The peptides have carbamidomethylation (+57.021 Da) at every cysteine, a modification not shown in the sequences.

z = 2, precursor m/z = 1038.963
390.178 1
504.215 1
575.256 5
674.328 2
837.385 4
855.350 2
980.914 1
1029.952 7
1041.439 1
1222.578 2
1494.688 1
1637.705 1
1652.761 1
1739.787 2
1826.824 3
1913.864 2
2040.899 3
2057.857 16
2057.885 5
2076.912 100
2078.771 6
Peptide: YSSSGTGGSAGQSLYVANHAY
Confidence: 99%
Runners-up: none found
Mods: none; Molecular formula: C89H129N25O33; Calculated monoisotopic mass: 2075.9185 Da; Matched intensity: 80%; Backbone bonds with an ion: 11 of 20; Order not shown by the fragments: G5-T6, G7-A10, G11-L14, H19-Y21
Peak annotations: precursor 2076.912; precursor-H2O++ 1029.952; y5 575.256; y7 837.385; y19 1826.824; y6 674.328; b10 855.350; y11 1222.578; y20 1913.864; y18 1739.787; y4 504.215; y17 1652.761; y15 1494.688; y3 390.178

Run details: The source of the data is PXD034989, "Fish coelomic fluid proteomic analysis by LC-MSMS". Proteins were digested with trypsin. Acquired on timsTOF Pro.